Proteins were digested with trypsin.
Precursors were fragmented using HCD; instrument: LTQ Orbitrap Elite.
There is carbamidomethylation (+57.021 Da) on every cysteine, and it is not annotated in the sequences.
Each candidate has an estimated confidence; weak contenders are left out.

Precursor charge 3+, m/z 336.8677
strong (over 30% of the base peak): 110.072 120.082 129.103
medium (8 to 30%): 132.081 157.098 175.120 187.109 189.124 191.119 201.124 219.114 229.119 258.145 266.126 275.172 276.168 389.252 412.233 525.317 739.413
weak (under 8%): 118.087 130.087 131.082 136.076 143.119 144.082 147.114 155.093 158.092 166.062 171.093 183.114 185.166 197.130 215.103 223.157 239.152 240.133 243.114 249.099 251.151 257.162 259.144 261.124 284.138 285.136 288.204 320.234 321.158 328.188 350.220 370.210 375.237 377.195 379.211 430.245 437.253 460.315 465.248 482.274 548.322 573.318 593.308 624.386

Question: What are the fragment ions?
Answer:
y1 +K	147.114
y2 +Q	275.172
y3 +H	412.233
y4 +I	525.317
y5 +V	624.386
y6 +D	739.413
y6²⁺	370.210
b2 +GV	157.098
y1-NH3	130.087
y2-H2O	257.162
y2-NH3	258.145
a2	129.103
internal DV-CO	187.109
internal ID-CO	201.124
internal DV	215.103
internal IH-CO	223.157
internal ID	229.119
internal IH	251.151
internal HQ	266.126
internal VID	328.188
internal VIH	350.220
internal IHQ	379.211
internal DVIH	465.248
imm. H	110.072

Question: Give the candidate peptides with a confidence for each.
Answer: GVIDVIHQK
Probability correct: 0.99
Close rivals: none close

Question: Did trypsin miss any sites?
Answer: Missed cleavages: none.

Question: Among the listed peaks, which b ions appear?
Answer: b2.

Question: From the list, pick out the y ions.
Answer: y1, y2, y3, y4, y5 and y6.

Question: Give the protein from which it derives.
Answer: Ribosome-releasing factor 2, mitochondrial (MEF2, Q5AAV3), residues 198 to 206.